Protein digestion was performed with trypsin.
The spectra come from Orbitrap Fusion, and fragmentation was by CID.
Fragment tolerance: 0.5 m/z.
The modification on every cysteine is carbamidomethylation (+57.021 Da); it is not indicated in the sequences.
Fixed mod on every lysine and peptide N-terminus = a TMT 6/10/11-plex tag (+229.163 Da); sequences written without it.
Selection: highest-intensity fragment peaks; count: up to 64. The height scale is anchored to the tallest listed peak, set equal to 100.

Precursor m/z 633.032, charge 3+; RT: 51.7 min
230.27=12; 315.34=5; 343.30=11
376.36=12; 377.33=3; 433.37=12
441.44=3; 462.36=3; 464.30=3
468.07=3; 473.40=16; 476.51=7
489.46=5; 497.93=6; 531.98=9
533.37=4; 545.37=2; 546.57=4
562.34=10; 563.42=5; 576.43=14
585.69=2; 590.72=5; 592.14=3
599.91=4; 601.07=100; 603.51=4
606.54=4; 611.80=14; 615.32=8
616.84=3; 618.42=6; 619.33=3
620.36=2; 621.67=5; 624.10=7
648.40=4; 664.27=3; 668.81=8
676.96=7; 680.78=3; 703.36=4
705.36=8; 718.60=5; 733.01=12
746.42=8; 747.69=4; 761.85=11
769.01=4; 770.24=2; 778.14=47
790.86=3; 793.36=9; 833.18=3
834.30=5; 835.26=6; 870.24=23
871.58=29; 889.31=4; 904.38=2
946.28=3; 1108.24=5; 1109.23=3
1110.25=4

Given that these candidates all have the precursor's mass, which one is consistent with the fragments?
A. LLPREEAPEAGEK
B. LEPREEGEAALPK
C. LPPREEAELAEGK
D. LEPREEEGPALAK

It is C, LPPREEAELAEGK. Tally of matched b and y ions: 6 for A, 7 for B, 14 for C and 5 for D.

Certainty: 99%
Assigned peaks:
| m/z | ion |
|---|---|
| 778.14 | y12^2 |
| 576.43 | b8^2 |
| 433.37 | y2 |
| 733.01 | b11^2 |
| 376.36 | y1 |
| 343.30 | b1 |
| 761.85 | b12^2 |
| 562.34 | y3 |
| 668.81 | b10^2 |
| 746.42 | y5 |
| 315.34 | a1 |
| 563.42 | y3 13C |
| 377.33 | y1 13C |
| 545.37 | y3-NH3 |